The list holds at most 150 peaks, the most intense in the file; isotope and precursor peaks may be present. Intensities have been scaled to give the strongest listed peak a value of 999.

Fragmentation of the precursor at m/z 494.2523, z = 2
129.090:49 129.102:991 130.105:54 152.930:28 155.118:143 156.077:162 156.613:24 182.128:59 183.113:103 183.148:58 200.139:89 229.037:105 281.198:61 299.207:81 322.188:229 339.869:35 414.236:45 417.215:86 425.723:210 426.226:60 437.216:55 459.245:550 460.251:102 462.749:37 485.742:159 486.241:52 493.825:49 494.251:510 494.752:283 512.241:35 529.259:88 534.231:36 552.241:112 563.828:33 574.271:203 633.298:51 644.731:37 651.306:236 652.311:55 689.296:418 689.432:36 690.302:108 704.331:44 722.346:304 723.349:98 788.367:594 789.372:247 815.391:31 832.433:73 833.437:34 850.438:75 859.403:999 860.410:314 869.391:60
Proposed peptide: KAVDDFRH (prob. 0.99)
Modifications: none
Chemical formula: C43H66N14O13
Theoretical neutral mass: 986.4934 Da
Explained intensity: 61%
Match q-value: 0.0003
Measured neutral mass: 986.490 Da
Peak annotations:
y7 859.403
y6 788.367
y3 459.245
precursor 2+ 494.251
y5 689.296
y7 M+1 860.410
precursor 2+ M+1 494.752
y6 M+1 789.372
y4 574.271
y1 156.077
precursor-NH3 2+ 485.742
y5 M+1 690.302
b2-NH3 183.113
y3 M+1 460.251
b2 200.139
b5 529.259
b3 299.207
b7 832.433
b3-H2O 281.198
b2-H2O 182.128
precursor-NH3 2+ M+1 486.241
b4 414.236
internal DDFR 534.231
b7 M+1 833.437

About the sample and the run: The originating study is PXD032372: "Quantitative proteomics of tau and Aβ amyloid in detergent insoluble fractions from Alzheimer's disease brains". The sample was prepared from Homo sapiens. Recorded for this sample: material: frontal cortex; clinical group: Alzheimer's disease. The sample was digested using Lys-N. The spectra come from Orbitrap Eclipse, and fragmentation was by HCD.